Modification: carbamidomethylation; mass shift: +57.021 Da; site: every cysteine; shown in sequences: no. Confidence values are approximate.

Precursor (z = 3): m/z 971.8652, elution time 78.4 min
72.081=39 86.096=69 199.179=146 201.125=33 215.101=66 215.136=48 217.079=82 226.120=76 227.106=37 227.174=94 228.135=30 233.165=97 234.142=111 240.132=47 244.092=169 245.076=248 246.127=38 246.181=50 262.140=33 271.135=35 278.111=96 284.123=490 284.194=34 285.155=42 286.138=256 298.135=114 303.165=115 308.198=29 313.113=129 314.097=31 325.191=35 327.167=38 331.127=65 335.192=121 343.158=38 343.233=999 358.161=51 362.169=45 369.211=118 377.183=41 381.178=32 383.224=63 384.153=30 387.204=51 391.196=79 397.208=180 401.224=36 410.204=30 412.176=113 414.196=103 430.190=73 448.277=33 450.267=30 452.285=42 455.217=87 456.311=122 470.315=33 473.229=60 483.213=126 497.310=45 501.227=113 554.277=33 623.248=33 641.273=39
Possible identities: {"AVDQSVLLMRPEAELSAASVYNLLPVK": "60%", "anything else": "40%"}
Ion assignments: y2+ at 246.18, y3+ at 343.23, y4+ at 456.31, b3+ at 286.14, b4+ at 414.20, b5+ at 501.23, b5-H2O+ at 483.21, a5+ at 473.23, internal-VDQ at 343.16, internal-YNL at 391.20, internal-VDQS at 430.19, immonium V at 72.08, immonium L/I at 86.10

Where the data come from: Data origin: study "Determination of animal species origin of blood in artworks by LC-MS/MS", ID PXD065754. The sample: extract: tryptic peptide digest. Peptides were produced with trypsin as the protease. MS instrument: timsTOF HT.